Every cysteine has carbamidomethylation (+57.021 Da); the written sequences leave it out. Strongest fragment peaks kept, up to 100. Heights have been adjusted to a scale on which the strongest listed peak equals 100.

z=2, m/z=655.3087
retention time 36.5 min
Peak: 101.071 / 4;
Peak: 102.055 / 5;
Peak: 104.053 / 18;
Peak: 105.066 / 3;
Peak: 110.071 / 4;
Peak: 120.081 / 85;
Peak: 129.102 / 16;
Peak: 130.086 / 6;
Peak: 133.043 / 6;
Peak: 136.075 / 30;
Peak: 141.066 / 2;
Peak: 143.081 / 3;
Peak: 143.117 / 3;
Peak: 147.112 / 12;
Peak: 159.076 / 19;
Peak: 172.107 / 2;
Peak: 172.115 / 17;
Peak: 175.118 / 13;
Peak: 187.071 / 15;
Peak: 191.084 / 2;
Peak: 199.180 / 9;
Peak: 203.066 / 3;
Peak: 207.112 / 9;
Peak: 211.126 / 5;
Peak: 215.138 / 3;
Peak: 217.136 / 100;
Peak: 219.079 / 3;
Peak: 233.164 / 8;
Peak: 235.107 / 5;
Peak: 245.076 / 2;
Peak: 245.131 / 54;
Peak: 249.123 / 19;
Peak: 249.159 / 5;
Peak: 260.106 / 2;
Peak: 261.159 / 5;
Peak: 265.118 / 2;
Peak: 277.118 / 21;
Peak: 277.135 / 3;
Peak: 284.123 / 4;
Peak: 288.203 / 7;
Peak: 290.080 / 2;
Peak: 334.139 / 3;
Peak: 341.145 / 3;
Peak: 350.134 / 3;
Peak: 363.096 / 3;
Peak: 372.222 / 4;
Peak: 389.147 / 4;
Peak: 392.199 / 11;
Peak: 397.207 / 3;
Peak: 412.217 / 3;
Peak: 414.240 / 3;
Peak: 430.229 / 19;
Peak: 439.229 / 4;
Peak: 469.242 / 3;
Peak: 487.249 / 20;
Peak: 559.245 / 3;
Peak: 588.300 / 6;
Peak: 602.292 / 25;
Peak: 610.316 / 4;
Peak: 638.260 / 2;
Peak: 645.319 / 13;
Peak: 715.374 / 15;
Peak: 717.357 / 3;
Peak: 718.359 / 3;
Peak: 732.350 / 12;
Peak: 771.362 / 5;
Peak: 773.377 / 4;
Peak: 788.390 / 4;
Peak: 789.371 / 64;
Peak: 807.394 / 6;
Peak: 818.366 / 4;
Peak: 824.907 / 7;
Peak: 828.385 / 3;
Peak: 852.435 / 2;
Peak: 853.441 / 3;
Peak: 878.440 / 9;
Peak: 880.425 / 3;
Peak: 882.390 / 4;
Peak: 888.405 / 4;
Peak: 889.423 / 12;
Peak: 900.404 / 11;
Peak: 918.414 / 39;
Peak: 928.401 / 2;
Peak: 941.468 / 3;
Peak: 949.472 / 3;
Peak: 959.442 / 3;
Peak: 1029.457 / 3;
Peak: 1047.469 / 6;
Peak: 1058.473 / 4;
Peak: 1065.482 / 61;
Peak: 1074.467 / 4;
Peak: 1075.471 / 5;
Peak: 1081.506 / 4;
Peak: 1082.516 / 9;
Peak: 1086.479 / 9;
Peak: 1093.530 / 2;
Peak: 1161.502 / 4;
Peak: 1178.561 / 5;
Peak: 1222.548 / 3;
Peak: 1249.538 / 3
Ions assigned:
* 147.112 = y1
* 430.229 = y4
* 487.249 = y5
* 588.300 = y6
* 645.319 = y7
* 732.350 = y8
* 789.371 = y9
* 918.414 = y10
* 1065.482 = y11
* 1178.561 = y12
* 245.131 = b2
* 392.199 = b3
* 129.102 = y1-H2O
* 130.086 = y1-NH3
* 412.217 = y4-H2O
* 469.242 = y5-H2O
* 771.362 = y9-H2O
* 900.404 = y10-H2O
* 1047.469 = y11-H2O
* 217.136 = a2
* 141.066 = internal-GT-H2O
* 159.076 = internal-GT
* 187.071 = internal-EG
* 233.164 = internal-LF-CO
* 249.123 = internal-FE-CO
* 261.159 = internal-LF
* 277.118 = internal-FE
* 284.123 = internal-PGE
* 334.139 = internal-FEG
* 341.145 = internal-GPGE
* 102.055 = immonium E
* 104.053 = immonium M
* 120.081 = immonium F
Matches:
- MLFEGSGTGPGEK: 99%
Modifications: none; Formula: C56H88N14O20S; Share of listed intensity explained: 66%; Bond coverage: 10 of 12; Source protein: V-type proton ATPase subunit (LOC116298572, A0A6P8ICU1); Position in protein: 282-294; Observed mass: 1308.603 Da; Order not fixed by the main ion series: P10-E12

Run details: This one is from Actinia fragacea. Peptides were generated by digestion with trypsin. Instrument | Q Exactive HF.